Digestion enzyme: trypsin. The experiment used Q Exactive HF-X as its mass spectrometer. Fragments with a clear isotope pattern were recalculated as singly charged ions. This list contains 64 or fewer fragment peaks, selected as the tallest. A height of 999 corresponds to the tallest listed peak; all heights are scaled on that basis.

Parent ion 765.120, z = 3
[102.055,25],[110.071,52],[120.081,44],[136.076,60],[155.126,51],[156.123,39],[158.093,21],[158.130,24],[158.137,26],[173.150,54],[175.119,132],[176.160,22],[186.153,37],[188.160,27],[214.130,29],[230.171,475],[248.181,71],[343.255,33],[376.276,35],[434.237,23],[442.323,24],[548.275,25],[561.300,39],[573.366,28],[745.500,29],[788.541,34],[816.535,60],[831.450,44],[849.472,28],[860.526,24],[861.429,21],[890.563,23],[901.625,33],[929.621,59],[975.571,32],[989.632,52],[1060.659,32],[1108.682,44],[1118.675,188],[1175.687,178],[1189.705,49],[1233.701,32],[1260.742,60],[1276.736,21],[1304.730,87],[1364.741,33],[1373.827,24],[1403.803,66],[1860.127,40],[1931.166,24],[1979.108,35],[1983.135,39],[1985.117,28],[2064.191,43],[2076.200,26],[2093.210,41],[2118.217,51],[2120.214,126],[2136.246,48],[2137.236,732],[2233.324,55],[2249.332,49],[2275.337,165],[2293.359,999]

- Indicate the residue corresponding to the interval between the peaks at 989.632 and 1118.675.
  Taking the difference yields 129.043, in agreement with glutamate (E), residue mass 129.043.

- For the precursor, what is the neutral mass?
  2292.338 Da; that is (m/z − 1.00728) times 3.

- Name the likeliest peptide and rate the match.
  (+229.16)-GTK(+229.16)ALMDEVVK(+229.16)ATSR
Probability: 99%
Competing matches: -

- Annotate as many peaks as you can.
  175.119 is y1; 434.237 is y4; 890.563 is y6; 989.632 is y7; 1118.675 is y8; 1233.701 is y9; 1364.741 is y10; 745.500 is b3; 816.535 is b4; 929.621 is b5; 1060.659 is b6; 1175.687 is b7; 1304.730 is b8; 1403.803 is b9; 1860.127 is b11; 1931.166 is b12; 158.093 is y1-NH3; 788.541 is a4; 901.625 is a5; 1276.736 is a8; 2293.359 is precursor; 102.055 is E immonium; 230.171 is tag ion

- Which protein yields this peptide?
  Phosphoglycerate kinase 1 (PGK1, P00558), residues 351 to 365.